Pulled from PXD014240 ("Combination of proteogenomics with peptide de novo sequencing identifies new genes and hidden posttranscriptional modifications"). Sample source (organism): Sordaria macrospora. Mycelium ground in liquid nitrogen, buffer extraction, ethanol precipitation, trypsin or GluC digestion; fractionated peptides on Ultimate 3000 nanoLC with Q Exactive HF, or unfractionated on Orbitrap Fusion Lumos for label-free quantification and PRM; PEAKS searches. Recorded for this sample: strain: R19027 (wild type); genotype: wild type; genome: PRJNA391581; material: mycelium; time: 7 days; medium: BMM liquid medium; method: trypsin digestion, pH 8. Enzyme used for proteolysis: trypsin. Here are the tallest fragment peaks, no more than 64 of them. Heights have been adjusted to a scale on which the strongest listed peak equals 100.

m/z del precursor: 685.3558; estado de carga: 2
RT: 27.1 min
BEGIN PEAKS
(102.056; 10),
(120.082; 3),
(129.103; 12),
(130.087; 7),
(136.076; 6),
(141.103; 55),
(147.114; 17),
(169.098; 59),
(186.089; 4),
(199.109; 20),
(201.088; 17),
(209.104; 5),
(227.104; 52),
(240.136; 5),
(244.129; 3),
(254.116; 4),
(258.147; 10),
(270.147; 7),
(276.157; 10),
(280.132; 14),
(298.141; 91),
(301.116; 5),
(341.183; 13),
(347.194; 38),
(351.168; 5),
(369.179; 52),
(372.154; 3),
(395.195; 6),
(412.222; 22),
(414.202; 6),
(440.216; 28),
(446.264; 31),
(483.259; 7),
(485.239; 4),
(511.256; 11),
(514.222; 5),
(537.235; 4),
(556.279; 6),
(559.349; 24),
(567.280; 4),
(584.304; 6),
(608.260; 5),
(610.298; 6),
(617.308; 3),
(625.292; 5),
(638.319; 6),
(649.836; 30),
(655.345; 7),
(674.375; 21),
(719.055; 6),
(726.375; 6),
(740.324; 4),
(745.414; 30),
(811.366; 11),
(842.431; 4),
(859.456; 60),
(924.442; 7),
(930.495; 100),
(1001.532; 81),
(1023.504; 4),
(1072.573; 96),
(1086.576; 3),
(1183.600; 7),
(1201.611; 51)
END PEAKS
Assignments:
- y9, 930.495
- y11, 1072.573
- b3, 298.141
- y10, 1001.532
- y8, 859.456
- b2, 169.098
- a2, 141.103
- b4, 369.179
- int(PE), 227.104
- y12, 1201.611
- y3, 347.194
- y4, 446.264
- y13++, 649.836
- y7, 745.414
- b5, 440.216
- y5, 559.349
- a5, 412.222
- y6, 674.375
- int(PE-CO), 199.109
- y1, 147.114
- int(EA), 201.088
- b3-H2O, 280.132
- a4, 341.183
- y1-H2O, 129.103
- b9, 811.366
- b6, 511.256
- y2-H2O, 258.147
- imm(E), 102.056
- y2, 276.157
- y12-H2O, 1183.600
- y1-NH3, 130.087
- a6, 483.259
- b10, 924.442
- a3, 270.147
- int(NADI), 414.202
- b7, 625.292
- b4-H2O, 351.168
- int(NAD), 301.116
- int(AN), 186.089
- y8-NH3, 842.431
- int(ANAD), 372.154
Rank 1: APEAAANADIVAEK
ID confidence: 0.90
Elemental formula: C58H96N16O22 | Share of listed intensity explained: 91% | Backbone bonds with an ion: 13 of 13 | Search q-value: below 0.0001 | From protein: Uncharacterized protein (SMACR_06292, A0A8S8ZWH9) | Protein positions: 646-659 | Organism: Sordaria macrospora | Observed mass: 1368.697 Da | Order not fixed by the main ion series: none